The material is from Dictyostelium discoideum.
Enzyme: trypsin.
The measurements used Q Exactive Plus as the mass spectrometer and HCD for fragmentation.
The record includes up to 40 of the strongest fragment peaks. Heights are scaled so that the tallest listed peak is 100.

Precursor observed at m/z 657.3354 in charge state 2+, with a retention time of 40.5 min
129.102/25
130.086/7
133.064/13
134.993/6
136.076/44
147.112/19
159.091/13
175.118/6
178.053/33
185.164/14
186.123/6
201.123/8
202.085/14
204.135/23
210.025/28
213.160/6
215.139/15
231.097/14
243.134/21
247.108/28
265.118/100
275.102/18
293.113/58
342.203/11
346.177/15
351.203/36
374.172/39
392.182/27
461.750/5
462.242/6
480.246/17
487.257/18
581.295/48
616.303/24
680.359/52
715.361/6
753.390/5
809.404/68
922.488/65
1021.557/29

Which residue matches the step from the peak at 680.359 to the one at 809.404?
Peak-to-peak difference 129.045; matches glutamate (E), residue mass 129.043.

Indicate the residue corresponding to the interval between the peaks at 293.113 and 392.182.
Gap: 99.069 | Match: valine (V) | Residue mass: 99.068

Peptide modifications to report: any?
No, there is none to report.

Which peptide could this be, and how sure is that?
EYVLEVTEFGK, probability 99%

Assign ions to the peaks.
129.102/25 [y1-H2O]
130.086/7 [y1-NH3]
133.064/13 [?]
134.993/6 [?]
136.076/44 [imm. Y]
147.112/19 [y1]
159.091/13 [?]
175.118/6 [?]
178.053/33 [?]
185.164/14 [internal-VL-CO]
186.123/6 [y2-H2O]
201.123/8 [internal-VT]
202.085/14 [?]
204.135/23 [y2]
210.025/28 [?]
213.160/6 [internal-VL]
215.139/15 [internal-LE-CO]
231.097/14 [internal-TE]
243.134/21 [internal-LE]
247.108/28 [?]
265.118/100 [a2]
275.102/18 [b2-H2O]
293.113/58 [b2]
342.203/11 [internal-VLE]
346.177/15 [?]
351.203/36 [y3]
374.172/39 [b3-H2O]
392.182/27 [b3]
461.750/5 [y8++]
462.242/6 [?]
480.246/17 [y4]
487.257/18 [b4-H2O]
581.295/48 [y5]
616.303/24 [b5-H2O]
680.359/52 [y6]
715.361/6 [b6-H2O]
753.390/5 [?]
809.404/68 [y7]
922.488/65 [y8]
1021.557/29 [y9]